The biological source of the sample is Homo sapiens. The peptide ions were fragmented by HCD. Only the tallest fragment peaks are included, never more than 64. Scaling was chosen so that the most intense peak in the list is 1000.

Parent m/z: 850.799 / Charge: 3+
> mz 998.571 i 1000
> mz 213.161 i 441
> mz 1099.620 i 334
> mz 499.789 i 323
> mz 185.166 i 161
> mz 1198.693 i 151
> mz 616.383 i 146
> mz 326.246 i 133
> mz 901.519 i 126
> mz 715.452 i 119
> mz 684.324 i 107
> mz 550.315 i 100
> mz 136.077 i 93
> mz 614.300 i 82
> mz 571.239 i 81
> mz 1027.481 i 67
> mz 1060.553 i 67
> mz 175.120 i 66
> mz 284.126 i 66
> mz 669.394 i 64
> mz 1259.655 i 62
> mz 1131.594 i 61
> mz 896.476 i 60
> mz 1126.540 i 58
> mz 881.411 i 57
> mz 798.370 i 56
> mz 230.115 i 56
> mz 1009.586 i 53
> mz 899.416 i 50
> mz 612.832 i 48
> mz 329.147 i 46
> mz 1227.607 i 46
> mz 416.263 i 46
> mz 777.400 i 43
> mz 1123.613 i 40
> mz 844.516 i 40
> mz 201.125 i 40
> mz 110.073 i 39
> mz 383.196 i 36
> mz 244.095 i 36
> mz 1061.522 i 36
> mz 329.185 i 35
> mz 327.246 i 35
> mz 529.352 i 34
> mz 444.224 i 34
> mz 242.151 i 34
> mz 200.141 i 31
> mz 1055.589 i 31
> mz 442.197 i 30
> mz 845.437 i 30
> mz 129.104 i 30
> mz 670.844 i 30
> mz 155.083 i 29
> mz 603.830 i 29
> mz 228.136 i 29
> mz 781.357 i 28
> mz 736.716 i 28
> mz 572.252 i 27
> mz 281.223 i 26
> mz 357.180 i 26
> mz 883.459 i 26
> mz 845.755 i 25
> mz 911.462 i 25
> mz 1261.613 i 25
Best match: VIIPTENEINTQVTPGEVSIQLR (confidence 0.99)
Modified residues: none | Chemical formula: C111H188N30O38 | Calculated mass: 2549.3701 Da | Share of listed intensity explained: 72% | Organism: Homo sapiens | Neutral mass: 2549.375 Da | Residues the ladder does not order: V1-I2, P4-E8, I9-N10, T11-Q12, G16-E17, Q21-L22
Identified fragments: 155.08: int(PG); 175.12: y1; 185.17: a2; 200.14: int(IN-CO); 201.13: int(VT); 213.16: b2; 228.14: int(IN); 230.12: int(TQ); 242.15: int(IQ); 244.10: int(EN); 284.13: int(PGE); 326.25: b3; 329.19: int(INT); 357.18: int(NEI); 383.20: int(PGEV); 416.26: y3; 442.20: int(PTEN); 499.79: y9²⁺; 529.35: y4; 550.32: y10²⁺; 571.24: int(PTENE); 616.38: y5; 684.32: int(PTENEI); 715.45: y6; 896.48: b8; 901.52: y8; 998.57: y9; 1099.62: y10; 1123.61: b10; 1198.69: y11